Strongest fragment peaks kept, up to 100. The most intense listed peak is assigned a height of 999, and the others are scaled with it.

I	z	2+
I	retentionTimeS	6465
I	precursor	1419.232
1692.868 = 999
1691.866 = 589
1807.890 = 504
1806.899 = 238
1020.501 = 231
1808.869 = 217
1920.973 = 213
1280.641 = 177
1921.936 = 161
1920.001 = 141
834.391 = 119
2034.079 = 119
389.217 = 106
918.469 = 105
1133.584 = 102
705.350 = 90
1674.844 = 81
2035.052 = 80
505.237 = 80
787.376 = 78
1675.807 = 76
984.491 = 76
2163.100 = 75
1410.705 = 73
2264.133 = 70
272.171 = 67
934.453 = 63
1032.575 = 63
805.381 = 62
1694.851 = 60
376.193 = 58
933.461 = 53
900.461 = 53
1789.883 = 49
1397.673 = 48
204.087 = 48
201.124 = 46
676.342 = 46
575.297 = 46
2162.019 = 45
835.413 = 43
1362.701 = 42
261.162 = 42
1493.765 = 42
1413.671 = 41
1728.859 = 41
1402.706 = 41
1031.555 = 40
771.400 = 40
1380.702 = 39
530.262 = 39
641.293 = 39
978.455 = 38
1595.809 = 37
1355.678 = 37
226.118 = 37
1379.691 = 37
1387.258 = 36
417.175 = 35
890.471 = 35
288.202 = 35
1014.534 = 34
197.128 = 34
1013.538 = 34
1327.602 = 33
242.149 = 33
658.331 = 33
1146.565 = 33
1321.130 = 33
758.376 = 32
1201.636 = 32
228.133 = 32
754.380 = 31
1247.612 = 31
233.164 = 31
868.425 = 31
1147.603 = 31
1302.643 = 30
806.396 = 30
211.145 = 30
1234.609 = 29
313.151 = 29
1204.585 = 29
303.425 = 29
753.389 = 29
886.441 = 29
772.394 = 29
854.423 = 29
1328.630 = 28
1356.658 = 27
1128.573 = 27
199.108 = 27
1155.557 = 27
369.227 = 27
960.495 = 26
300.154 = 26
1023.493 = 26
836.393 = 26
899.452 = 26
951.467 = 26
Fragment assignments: 376.193 y3 +NSR, 505.237 y4 +E, 705.350 y6 +SI, 834.391 y7 +E, 933.461 y8 +V, 1020.501 y9 +S, 1133.584 y10 +I, 1280.641 y11 +F, 1379.691 y12 +V, 1493.765 y13 +N, 1691.866 y15 +PT, 1806.899 y16 +D, 1920.001 y17 +L, 960.495 y17^2+, 261.162 b2 +FL, 389.217 b3 +Q, 575.297 b4 +W, 676.342 b5 +T, 805.381 b6 +E, 918.469 b7 +L, 1031.555 b8 +L, 1146.565 b9 +D, 1362.701 y12-NH3, 1674.844 y15-NH3, 1789.883 y16-NH3, 951.467 y17-H2O^2+, 658.331 b5-H2O, 787.376 b6-H2O, 900.461 b7-H2O, 1013.538 b8-H2O, 1014.534 b8-NH3, 1128.573 b9-H2O, 233.164 a2, 890.471 a7, 1410.705 precursor-NH3^2+, 313.151 int(PTN), 417.175 int(WTE), 530.262 int(WTEL), 1380.702 y12 isotope, 1692.868 y15 isotope, 1807.890 y16 isotope
Peptide call: FLQWTELLDPTNVFISVESIENSR [0.99]
Intensity explained: 62%
Bonds covered: 18 of 23
Organism: Homo sapiens
Measured neutral mass: 2836.449 Da
Order not shown by the fragments: F1-L2, P10-T11, S19-I20, N22-R24

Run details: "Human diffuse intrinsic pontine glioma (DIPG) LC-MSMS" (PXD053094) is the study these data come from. This one is from Homo sapiens. Sample details: material: anti-Flag immunoprecipitate from whole-cell lysate; extract: Flag affinity pull-down, SDS-PAGE gel bands. Proteins were proteolysed with trypsin. Peptides were fragmented with HCD and the spectra were recorded on Q Exactive HF.